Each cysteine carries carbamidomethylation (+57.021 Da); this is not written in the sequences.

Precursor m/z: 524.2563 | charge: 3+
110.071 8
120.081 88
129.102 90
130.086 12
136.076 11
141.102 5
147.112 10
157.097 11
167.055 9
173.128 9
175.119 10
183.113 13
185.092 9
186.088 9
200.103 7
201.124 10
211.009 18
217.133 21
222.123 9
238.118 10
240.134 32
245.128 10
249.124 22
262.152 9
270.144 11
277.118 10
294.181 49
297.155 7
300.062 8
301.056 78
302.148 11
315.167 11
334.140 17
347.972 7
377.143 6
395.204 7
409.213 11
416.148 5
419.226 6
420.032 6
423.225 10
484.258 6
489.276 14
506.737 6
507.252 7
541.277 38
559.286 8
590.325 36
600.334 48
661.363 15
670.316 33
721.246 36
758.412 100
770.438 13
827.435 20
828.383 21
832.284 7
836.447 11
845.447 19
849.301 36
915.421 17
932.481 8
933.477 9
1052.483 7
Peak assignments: y1 = 147.112, y2 = 294.181, y3 = 409.213, y5 = 670.316, y7 = 828.383, y8 = 915.421, y9++ = 506.737, b5 = 559.286, y1-H2O = 129.102, y1-NH3 = 130.086, b2-H2O = 240.134, b4-H2O = 484.258, b5-H2O = 541.277, internal-PFG = 302.148, internal-FND = 377.143, immonium F = 120.081
Best hit: EKPFGPSGTFNDFK
Confidence: almost certain, 99%
PTMs: none
Chemical formula: C73H103N17O22
Calculated monoisotopic mass: 1569.7464 Da
Backbone bonds with an ion: 7 of 13
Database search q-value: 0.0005
Measured neutral mass: 1569.747 Da
Order taken from the database: E1-G5, G8-T9, F10-N11

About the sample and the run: The sample under study is from Flavobacterium johnsoniae. Conditions of this sample: strain: CJ1827 (streptomycin-resistant derivative of ATCC 17061); material: cell lysate; medium: Casitone Yeast Extract (CYE); extract: anti-GFP co-immunoprecipitation after DSSO cross-linking. The protein sample was treated with trypsin for digestion. Analysis was carried out on Q Exactive Plus. Note that fragments of known charge are reported as if singly charged.